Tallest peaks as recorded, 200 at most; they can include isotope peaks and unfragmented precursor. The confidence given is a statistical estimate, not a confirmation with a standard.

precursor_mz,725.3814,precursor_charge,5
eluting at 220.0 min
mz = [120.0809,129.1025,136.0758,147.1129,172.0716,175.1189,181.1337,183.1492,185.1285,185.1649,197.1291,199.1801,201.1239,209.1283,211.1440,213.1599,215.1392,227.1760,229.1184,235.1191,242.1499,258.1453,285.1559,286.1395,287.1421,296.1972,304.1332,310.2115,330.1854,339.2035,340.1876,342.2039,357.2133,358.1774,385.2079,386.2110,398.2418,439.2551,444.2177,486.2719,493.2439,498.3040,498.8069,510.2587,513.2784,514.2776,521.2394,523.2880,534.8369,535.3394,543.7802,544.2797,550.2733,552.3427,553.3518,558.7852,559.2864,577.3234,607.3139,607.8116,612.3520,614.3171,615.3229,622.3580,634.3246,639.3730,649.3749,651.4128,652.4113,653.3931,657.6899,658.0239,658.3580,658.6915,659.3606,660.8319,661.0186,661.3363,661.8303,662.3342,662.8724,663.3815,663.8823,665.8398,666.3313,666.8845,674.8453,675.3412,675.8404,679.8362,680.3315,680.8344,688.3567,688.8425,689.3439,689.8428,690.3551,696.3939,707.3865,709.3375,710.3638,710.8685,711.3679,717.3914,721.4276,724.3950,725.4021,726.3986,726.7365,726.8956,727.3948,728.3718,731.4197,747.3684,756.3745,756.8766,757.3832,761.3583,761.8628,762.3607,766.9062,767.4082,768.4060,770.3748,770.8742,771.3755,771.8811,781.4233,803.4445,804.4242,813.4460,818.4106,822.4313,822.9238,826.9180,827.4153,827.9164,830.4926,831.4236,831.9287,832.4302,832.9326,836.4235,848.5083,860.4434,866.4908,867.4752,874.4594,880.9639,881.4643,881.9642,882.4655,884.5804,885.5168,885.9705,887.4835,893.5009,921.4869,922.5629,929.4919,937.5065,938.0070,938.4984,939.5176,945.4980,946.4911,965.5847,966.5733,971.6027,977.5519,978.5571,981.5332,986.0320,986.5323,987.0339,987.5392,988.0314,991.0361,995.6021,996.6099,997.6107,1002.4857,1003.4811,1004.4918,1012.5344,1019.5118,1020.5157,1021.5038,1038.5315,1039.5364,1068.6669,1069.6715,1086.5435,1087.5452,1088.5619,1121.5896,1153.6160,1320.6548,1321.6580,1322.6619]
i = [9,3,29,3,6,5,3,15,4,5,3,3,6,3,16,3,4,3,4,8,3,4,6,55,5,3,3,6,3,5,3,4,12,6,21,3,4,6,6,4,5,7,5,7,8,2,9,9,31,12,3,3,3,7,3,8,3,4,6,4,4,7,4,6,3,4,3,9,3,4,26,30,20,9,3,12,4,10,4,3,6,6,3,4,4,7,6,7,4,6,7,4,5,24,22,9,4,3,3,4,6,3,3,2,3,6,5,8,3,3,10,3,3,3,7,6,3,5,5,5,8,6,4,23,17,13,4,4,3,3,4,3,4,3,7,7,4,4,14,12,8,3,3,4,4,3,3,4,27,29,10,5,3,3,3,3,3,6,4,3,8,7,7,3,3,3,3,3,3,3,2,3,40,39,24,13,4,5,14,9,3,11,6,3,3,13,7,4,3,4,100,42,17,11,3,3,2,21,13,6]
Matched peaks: 136.0758 Y immonium | 175.1189 y1+ | 310.2115 internal PLV | 342.2039 internal LVE | 358.1774 internal PPY | 439.2551 internal PLVE | 510.2587 b9++ | 521.2394 internal PPYY | 543.7802 y10++ | 544.2797 y10++ iso1 | 550.2733 b10-NH3++ | 552.3427 internal PLVEL | 558.7852 b10++ | 559.2864 b10++ iso1 | 607.3139 b11++ | 607.8116 b11++ iso1 | 634.3246 internal PPYYI | 651.4128 internal PLVELV | 652.4113 internal PLVELV iso1 | 657.6899 y18+++ | 658.0239 y18+++ iso1 | 658.3580 y18+++ iso2 | 658.6915 y18+++ iso3 | 660.8319 y12++ | 661.3363 y12++ iso1 | 679.8362 b12-H2O++ | 680.3315 b12-NH3++ | 680.8344 b12-NH3++ iso1 | 688.3567 y6+ | 688.8425 b12++ | 689.3439 b12++ iso1 | 689.8428 b12++ iso2 | 710.3638 y13++ | 710.8685 y13++ iso1 | 711.3679 y13++ iso2 | 766.9062 y14++ | 767.4082 y14++ iso1 | 770.3748 b13++ | 770.8742 b13++ iso1 | 771.3755 b13++ iso2 | 771.8811 b13++ iso3 | 818.4106 b14-NH3++ | 822.4313 y15-H2O++ | 826.9180 b14++ | 827.4153 b14++ iso1 | 827.9164 b14++ iso2 | 831.4236 y15++ | 831.9287 y15++ iso1 | 832.4302 y15++ iso2 | 832.9326 y15++ iso3 | 860.4434 y8+ | 880.9639 y16++ | 881.4643 y16++ iso1 | 881.9642 y16++ iso2 | 882.4655 y16++ iso3 | 937.5065 y17++ | 938.0070 y17++ iso1 | 986.0320 y18++ | 986.5323 y18++ iso1 | 987.0339 y18++ iso2 | 987.5392 y18++ iso3 | 1002.4857 b9-NH3+ | 1003.4811 b9-NH3+ iso1 | 1004.4918 b9-NH3+ iso2 | 1019.5118 b9+ | 1020.5157 b9+ iso1 | 1086.5435 y10+ | 1087.5452 y10+ iso1 | 1320.6548 y12+ | 1321.6580 y12+ iso1 | 1322.6619 y12+ iso2
Possible sequences:
1. QC[Carbamidomethyl]IVAHPVNPPYYIPLVELVPHPETAPTTVDR - 99%
Mods: carbamidomethylation on C2
Error: +1.4 ppm
Share of listed intensity explained: 49%
Bond coverage: 16 of 31
Protein match: Lambda-crystallin homolog (CRYL1, Q9Y2S2)
Residues: 140-171
Taxon: Homo sapiens
Neutral mass: 3621.871 Da
Order not fixed by the main ion series: Q1-N9, P21-H22, P23-E24, T25-A26, P27-D31

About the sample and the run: The material is from Homo sapiens. Recorded for this sample: material: prostate tissue, FFPE radical prostatectomy; extract: whole cell protein extract, FASP digest; method: super-SILAC spike-in, SAX fractionation, Q Exactive. The peptides result from digestion with trypsin. The method of fragmentation was HCD.